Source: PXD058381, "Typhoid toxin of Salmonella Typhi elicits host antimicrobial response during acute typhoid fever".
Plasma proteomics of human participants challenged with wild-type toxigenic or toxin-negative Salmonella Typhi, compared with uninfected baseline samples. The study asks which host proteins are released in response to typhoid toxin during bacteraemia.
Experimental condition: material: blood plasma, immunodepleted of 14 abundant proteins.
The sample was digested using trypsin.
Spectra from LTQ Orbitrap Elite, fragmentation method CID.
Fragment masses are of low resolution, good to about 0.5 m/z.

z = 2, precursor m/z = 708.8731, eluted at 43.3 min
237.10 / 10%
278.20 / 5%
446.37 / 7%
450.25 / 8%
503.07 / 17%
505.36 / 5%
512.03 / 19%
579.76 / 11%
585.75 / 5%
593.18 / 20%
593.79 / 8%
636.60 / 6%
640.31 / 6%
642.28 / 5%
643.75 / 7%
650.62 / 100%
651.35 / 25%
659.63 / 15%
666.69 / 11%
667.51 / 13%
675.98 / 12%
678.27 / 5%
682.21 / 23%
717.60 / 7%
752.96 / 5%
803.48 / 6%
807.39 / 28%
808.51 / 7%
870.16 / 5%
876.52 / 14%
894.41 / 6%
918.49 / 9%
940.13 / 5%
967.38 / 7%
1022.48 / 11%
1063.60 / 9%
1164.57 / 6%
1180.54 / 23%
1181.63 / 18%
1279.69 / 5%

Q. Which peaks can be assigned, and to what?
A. 967.38 -> y8 | 1180.54 -> y10 +GR | 1279.69 -> y11 +V | 640.31 -> y11 2+ | 237.10 -> b2 +HV | 450.25 -> b4 +GR | 807.39 -> b7 +PFI | 894.41 -> b8 +S | 1022.48 -> b9 +Q | 650.62 -> b11 2+ +YN | 593.18 -> y5-NH3 | 876.52 -> b8-H2O | 808.51 -> b7 iso1 | 1181.63 -> y10 iso1

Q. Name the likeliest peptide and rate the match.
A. HVGRPFISQYNV
Confidence: 0.99
Lower-ranked matches: -